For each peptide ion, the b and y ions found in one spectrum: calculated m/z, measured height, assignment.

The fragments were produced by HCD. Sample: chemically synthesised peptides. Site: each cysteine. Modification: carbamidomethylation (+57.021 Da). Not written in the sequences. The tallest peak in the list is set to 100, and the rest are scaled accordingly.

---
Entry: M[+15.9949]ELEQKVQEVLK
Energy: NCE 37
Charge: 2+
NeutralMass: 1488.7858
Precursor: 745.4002
Mz: [277.085, 147.113, 390.169, 260.197, 715.435, 616.366, 843.530, 359.265, 1100.631, 971.588, 519.212, 488.308, 1213.715, 874.434, 607.361, 647.271, 1131.535, 501.750, 1002.492, 671.882, 550.819, 437.721]
height: [100, 85, 83, 73, 47, 32, 29, 25, 24, 22, 22, 18, 15, 13, 13, 11, 11, 5, 5, 2, 2, 1]
assignment: ["b2", "y1", "b3", "y2", "y6", "y5", "y7", "y3", "y9", "y8", "b4", "y4", "y10", "b7", "y10++", "b5", "b9", "b8++", "b8", "y11++", "y9++", "b7++"]

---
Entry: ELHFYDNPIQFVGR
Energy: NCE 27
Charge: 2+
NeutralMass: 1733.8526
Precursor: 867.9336
Mz: [746.870, 380.193, 1208.606, 1355.674, 816.473, 930.516, 527.261, 1045.542, 232.140, 478.277, 805.352, 606.336, 803.412, 690.325, 919.394, 331.209, 1257.590, 1129.531, 1503.727, 175.119, 719.420, 1492.733, 1404.658, 1016.447, 752.367, 1560.748, 629.299, 243.134, 702.833, 565.269]
height: [100, 70, 48, 37, 32, 30, 28, 27, 17, 15, 13, 12, 11, 10, 10, 7, 3, 3, 3, 3, 2, 2, 2, 1, 1, 1, 1, 1, 1, 1]
assignment: ["y12++", "b3", "y10", "y11", "y7", "y8", "b4", "y9", "y2", "y4", "b6", "y5", "y13++", "b5", "b7", "y3", "b10", "b9", "b12", "y1", "y6", "y12", "b11", "b8", "b12++", "b13", "b10++", "b2", "b11++", "b9++"]

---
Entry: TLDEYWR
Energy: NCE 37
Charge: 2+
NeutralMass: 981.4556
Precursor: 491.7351
Mz: [768.331, 653.304, 175.119, 524.262, 215.139, 361.198, 881.415, 330.166]
height: [100, 45, 35, 28, 12, 11, 9, 4]
assignment: ["y5", "y4", "y1", "y3", "b2", "y2", "y6", "b3"]

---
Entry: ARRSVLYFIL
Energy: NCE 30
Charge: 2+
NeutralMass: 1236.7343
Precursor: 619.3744
Mz: [553.827, 497.285, 423.751, 245.186, 993.563, 132.102, 342.219, 384.247, 846.494, 1010.603, 683.431]
height: [100, 99, 33, 20, 16, 11, 8, 6, 6, 5, 3]
assignment: ["b9++", "b8++", "b7++", "y2", "b8", "y1", "b6++", "b3", "b7", "y8", "b6"]

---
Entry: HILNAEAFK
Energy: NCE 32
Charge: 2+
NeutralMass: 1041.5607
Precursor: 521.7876
Mz: [792.425, 251.150, 147.113, 905.509, 749.394, 294.181, 679.341, 678.357, 365.218, 549.314, 896.462, 494.261, 364.234, 339.682]
height: [100, 78, 61, 39, 29, 27, 25, 19, 18, 9, 8, 7, 6, 5]
assignment: ["y7", "b2", "y1", "y8", "b7", "y2", "y6", "b6", "y3", "b5", "b8", "y4", "b3", "b6++"]

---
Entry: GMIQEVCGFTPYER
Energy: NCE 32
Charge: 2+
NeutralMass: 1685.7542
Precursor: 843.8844
Mz: [1029.446, 564.278, 1128.514, 1257.557, 175.119, 869.415, 665.325, 1385.615, 189.069, 302.153, 812.394, 559.254]
height: [100, 59, 53, 48, 38, 35, 22, 21, 18, 14, 9, 7]
assignment: ["y8", "y4", "y9", "y10", "y1", "y7", "y5", "y11", "b2", "b3", "y6", "b5"]

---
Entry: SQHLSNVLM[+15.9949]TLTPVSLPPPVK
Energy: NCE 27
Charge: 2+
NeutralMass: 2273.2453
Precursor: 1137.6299
Mz: [537.340, 1030.085, 933.577, 1809.019, 766.384, 879.468, 353.157, 466.241, 1341.683, 440.287, 1147.708, 1395.792, 1508.876]
height: [100, 45, 41, 34, 27, 26, 24, 24, 22, 21, 19, 18, 17]
assignment: ["y5", "y19++", "y9", "y17", "b7", "b8", "b3", "b4", "b12", "y4", "y11", "y13", "y14"]

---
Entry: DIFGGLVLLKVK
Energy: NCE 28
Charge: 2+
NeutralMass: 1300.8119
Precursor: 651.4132
Mz: [537.358, 926.640, 1073.708, 229.118, 699.513, 600.444, 869.618, 147.113, 376.187, 593.900, 246.181, 487.360, 815.466, 463.823, 812.597, 374.276, 1155.714, 928.550, 490.230, 603.314]
height: [100, 52, 43, 42, 18, 15, 14, 14, 10, 8, 8, 5, 4, 3, 3, 3, 3, 3, 3, 3]
assignment: ["y10++", "y9", "y10", "b2", "y6", "y5", "y8", "y1", "b3", "y11++", "y2", "y4", "b8", "y9++", "y7", "y3", "b11", "b9", "b5", "b6"]

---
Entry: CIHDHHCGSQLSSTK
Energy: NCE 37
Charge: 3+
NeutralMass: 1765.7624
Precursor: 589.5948
Mz: [967.451, 616.738, 807.421, 147.113, 422.225, 526.208, 663.267, 621.288, 335.193, 248.160, 747.331, 411.181, 535.309, 509.193, 1104.510, 673.280, 800.326, 678.802, 750.399, 480.682, 400.666, 1241.569, 274.122, 404.214, 803.873, 716.796, 663.367, 960.356, 484.229]
height: [100, 89, 72, 72, 70, 64, 63, 58, 53, 51, 46, 45, 33, 31, 30, 26, 25, 24, 22, 21, 18, 14, 14, 12, 11, 10, 8, 7, 5]
assignment: ["y9", "b10++", "y8", "y1", "y4", "b4", "b5", "y11++", "y3", "y2", "y13++", "b3", "y5", "b8++", "y10", "b11++", "b6", "y12++", "y7", "b7++", "b6++", "y11", "b2", "y8++", "y14++", "b12++", "y6", "b7", "y9++"]

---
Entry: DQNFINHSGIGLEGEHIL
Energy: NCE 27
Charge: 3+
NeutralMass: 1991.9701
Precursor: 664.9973
Mz: [244.093, 875.450, 867.457, 132.102, 697.352, 744.894, 245.186, 818.428, 568.309, 688.352, 505.204, 810.436, 358.136, 1013.444, 631.330, 382.245, 1126.528]
height: [100, 96, 89, 78, 62, 59, 55, 50, 46, 32, 30, 29, 27, 21, 21, 16, 16]
assignment: ["b2", "y16++", "y8", "y1", "y6", "y14++", "y2", "y15++", "y5", "y13++", "b4", "y7", "b3", "b9", "y12++", "y3", "b10"]